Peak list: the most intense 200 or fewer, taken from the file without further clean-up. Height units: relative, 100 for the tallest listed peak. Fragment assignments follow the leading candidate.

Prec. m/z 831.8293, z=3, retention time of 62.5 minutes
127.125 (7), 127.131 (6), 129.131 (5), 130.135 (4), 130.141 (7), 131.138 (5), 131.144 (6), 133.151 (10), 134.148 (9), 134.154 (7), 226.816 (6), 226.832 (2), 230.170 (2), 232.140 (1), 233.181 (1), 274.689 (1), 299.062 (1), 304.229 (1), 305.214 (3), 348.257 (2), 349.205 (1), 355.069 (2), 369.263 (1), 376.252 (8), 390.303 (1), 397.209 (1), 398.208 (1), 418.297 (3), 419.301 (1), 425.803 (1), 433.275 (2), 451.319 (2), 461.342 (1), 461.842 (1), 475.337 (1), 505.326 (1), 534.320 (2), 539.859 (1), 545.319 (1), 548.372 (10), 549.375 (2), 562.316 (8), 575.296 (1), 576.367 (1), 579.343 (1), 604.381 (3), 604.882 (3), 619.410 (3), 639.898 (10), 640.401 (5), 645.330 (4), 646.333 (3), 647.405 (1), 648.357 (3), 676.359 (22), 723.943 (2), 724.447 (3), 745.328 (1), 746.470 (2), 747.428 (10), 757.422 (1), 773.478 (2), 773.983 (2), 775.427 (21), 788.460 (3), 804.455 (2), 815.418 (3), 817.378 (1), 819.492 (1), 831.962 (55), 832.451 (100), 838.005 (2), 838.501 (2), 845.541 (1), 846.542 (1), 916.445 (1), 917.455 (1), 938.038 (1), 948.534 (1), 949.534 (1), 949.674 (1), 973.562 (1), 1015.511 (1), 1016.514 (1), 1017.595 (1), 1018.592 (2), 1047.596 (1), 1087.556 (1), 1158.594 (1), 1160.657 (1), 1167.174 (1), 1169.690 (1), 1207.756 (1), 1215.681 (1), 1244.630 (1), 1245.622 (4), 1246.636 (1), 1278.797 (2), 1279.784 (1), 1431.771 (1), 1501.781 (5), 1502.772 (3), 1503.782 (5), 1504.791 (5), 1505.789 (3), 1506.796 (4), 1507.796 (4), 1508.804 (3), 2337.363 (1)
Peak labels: 133.151 tag reporter, 548.372 y(2), 639.898 b(6)++, 134.148 tag reporter, 134.154 tag reporter, 127.125 tag reporter, 130.141 tag reporter, 127.131 tag reporter, 131.144 tag reporter, 640.401 b(6)++ M+1, 131.138 tag reporter, 129.131 tag reporter, 130.135 tag reporter, 604.882 b(5)++ M+1, 604.381 b(5)++, 619.410 y(3), 305.214 cleaved tag, 724.447 b(8)++ M+1, 773.983 b(9)++ M+1, 838.005 b(10)++, 451.319 y(1), 723.943 b(8)++, 549.375 y(2) M+1, 1278.797 b(6), 838.501 b(10)++ M+1, 773.478 b(9)++, 819.492 y(5), 425.803 b(2)++, 274.689 y(2)++, 948.534 y(6), 1207.756 b(5), 475.337 b(3)++, 938.038 b(12)++, 949.674 b(3), 369.263 b(1)++, 1215.681 y(9), 973.562 b(13)++, 539.859 b(4)++, 949.534 y(6) M+1, 1047.596 y(7), 397.209 int PAVE
First choice: (tmtpro)-K(tmtpro)LVEEAPAVEAEAPK(tmtpro)
Match probability: 0.99
Mods: a TMTpro tag on the N-terminus, a TMTpro tag on K1 and a TMTpro tag on K15 | Elemental formula: C94[13C]21H192N20[15N]6O33 | Calculated monoisotopic mass: 2492.4672 Da | Explained intensity: 29% | Bond coverage: 12 of 14 | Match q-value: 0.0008 | Organism: Bdellovibrio bacteriovorus | Measured neutral mass: 2492.466 Da | Stretches of unproven order: P7-A8, A11-E12

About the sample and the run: Protease used: trypsin. Instrument for these spectra: Orbitrap Fusion Lumos.